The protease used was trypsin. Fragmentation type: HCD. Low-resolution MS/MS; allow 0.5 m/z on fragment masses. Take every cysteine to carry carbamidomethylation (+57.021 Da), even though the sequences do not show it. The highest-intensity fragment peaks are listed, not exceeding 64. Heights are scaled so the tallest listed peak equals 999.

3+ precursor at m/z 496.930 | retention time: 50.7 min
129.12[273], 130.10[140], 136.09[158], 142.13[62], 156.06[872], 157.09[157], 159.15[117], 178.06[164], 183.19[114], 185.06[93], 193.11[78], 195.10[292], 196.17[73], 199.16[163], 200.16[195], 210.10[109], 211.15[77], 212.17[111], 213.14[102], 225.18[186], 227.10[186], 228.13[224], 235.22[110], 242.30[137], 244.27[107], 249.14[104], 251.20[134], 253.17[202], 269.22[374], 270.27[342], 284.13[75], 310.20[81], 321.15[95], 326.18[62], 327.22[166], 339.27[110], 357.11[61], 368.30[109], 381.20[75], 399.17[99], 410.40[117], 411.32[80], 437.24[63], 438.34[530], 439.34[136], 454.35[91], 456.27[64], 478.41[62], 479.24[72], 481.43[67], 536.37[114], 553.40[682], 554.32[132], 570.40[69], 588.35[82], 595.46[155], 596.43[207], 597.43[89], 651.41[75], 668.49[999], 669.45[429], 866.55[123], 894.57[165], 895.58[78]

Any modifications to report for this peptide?
None.

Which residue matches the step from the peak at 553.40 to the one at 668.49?
The step is 115.09; aspartate (D) has residue mass 115.03 and matches it.

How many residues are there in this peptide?
It has 13 residues.

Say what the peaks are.
129.12 (a1), 156.06 (y1), 242.30 (a2), 251.20 (y2-H2O), 269.22 (y2), 339.27 (a3), 368.30 (y3), 410.40 (a4), 438.34 (b4), 439.34 (b4 iso1), 478.41 (y4-H2O), 479.24 (y4-NH3), 536.37 (b5-NH3), 553.40 (b5), 554.32 (b5 iso1), 595.46 (y5), 651.41 (b6-NH3), 668.49 (b6), 669.45 (b6 iso1), 894.57 (b8), 895.58 (b8 iso1)

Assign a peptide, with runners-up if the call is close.
RLPADDPEVQVLH
Certainty: 0.99